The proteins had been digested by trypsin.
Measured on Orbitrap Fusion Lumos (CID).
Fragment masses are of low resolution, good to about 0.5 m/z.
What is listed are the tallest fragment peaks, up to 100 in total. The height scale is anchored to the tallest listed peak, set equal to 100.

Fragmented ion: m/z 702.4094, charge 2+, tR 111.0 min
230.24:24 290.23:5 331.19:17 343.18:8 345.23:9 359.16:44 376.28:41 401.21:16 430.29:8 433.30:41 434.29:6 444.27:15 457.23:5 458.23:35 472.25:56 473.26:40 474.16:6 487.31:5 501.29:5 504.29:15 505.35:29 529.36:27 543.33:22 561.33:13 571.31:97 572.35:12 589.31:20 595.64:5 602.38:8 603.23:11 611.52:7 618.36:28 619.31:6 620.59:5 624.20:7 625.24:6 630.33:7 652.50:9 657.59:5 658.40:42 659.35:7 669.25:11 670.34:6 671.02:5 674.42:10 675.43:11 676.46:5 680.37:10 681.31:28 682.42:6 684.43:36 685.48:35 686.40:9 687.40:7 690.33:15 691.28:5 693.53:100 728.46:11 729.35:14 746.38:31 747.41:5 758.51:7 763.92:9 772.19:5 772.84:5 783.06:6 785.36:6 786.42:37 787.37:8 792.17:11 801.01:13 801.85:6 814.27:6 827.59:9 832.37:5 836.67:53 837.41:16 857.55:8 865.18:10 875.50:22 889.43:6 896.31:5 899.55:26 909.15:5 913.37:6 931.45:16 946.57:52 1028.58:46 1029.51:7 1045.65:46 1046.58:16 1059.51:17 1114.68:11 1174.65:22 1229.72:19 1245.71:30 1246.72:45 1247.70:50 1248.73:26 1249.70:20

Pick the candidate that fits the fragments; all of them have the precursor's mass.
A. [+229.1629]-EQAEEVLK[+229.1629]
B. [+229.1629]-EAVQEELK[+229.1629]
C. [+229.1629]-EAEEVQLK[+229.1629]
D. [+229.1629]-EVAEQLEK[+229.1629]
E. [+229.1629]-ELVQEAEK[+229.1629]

Option: D; peptide: [+229.1629]-EVAEQLEK[+229.1629]. The number of matched b and y ions is 6 for A, 12 for B, 7 for C, 15 for D and 8 for E.

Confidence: 0.99
Peaks accounted for:
a_1: 331.19
b_1: 359.16
y_1: 376.28
a_2: 430.29
b_2: 458.23
y_2-18: 487.31
a_3: 501.29
y_2: 505.35
b_3: 529.36
y_3: 618.36
y_3 13C: 619.31
b_4: 658.40
b_4 13C: 659.35
parent-18^2: 693.53
y_4-18: 728.46
y_4: 746.38
y_4 13C: 747.41
a_5: 758.51
b_5: 786.42
b_5 13C: 787.37
y_5-18: 857.55
y_5: 875.50
b_6: 899.55
y_6: 946.57
b_7: 1028.58
b_7 13C: 1029.51
y_7: 1045.65
y_7 13C: 1046.58